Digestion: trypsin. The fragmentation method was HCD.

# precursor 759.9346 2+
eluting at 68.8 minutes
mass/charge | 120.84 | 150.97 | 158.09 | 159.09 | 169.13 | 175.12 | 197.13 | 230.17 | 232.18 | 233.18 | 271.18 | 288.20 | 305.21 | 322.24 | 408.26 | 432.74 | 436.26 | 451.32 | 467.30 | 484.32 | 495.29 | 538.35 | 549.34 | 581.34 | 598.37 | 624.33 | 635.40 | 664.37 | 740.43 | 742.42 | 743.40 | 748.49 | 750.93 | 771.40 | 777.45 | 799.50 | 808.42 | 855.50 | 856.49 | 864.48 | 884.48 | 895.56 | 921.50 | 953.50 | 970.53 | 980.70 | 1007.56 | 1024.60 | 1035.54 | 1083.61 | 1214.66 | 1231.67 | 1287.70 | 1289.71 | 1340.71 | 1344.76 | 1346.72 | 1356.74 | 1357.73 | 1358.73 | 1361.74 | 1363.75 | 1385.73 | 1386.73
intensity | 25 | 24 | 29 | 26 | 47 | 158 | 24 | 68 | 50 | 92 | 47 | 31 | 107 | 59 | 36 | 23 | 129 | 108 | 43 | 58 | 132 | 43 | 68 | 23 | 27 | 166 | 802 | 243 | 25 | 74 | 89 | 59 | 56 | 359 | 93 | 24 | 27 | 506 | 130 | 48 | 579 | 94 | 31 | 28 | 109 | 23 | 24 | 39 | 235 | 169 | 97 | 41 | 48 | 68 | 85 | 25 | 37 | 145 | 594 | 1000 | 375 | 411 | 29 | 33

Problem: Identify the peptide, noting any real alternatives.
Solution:
1) (+304.21)-MIDLSGNPVLR [0.99]

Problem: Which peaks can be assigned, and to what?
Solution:
m/z 158.09: y1-NH3
m/z 175.12: y1
m/z 271.18: y2-NH3
m/z 288.20: y2
m/z 305.21: cleaved tag
m/z 408.26: a1
m/z 436.26: b1
m/z 467.30: y4-NH3
m/z 484.32: y4
m/z 549.34: b2
m/z 581.34: y5-NH3
m/z 598.37: y5
m/z 664.37: b3
m/z 742.42: y7
m/z 750.93: prec-H2O^2
m/z 777.45: b4
m/z 855.50: y8
m/z 864.48: b5
m/z 921.50: b6
m/z 953.50: y9-NH3
m/z 970.53: y9
m/z 1007.56: a7
m/z 1035.54: b7
m/z 1083.61: y10
m/z 1231.67: b9
m/z 1344.76: b10

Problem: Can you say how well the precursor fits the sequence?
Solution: theoretical_mz=759.9353; error=-0.9 ppm.

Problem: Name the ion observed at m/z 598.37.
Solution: The ion y5 gives the peak at m/z 598.37; it corresponds to the last 5 residues (NPVLR), charge 1+.